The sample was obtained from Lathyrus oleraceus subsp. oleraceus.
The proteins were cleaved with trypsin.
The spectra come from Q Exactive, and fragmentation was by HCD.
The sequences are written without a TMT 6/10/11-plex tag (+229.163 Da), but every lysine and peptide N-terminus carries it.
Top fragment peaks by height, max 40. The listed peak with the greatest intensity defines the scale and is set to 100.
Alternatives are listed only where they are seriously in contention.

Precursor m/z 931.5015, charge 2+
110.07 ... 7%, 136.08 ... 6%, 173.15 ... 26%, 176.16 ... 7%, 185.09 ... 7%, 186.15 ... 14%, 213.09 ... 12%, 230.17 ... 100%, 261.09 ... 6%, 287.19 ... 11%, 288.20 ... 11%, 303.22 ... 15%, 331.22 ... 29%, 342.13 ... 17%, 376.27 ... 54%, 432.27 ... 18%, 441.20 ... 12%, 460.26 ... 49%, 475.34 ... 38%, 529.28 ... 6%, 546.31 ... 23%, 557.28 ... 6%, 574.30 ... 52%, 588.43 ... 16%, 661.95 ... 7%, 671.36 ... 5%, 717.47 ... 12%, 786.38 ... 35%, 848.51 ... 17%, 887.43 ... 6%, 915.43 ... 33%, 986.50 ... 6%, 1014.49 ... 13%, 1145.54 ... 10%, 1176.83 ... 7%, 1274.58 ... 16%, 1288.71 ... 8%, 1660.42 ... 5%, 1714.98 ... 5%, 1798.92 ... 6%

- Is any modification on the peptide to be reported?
  No modification to report.

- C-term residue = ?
  Lysine (K)

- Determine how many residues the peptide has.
  Number of residues: 12.

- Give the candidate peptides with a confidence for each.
  TENPDEVMEIVK
How sure: 99%
Competing matches: n/a

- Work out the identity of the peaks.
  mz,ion
185.09,internal-PD-CO
213.09,internal-PD
230.17,intact tag
261.09,internal-ME
303.22,a1
331.22,b1
342.13,internal-PDE
376.27,y1
432.27,a2
441.20,internal-PDEV
460.26,b2
475.34,y2
546.31,a3
557.28,b3-NH3
574.30,b3
588.43,y3
671.36,b4
717.47,y4
786.38,b5
848.51,y5
887.43,a6
915.43,b6
986.50,a7
1014.49,b7
1145.54,b8
1274.58,b9
1288.71,y9

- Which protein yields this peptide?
  Eukaryotic translation initiation factor 3 subunit M (KIW84_011694, A0A9D5BFP1, Pisum sativum), residues 90 to 101.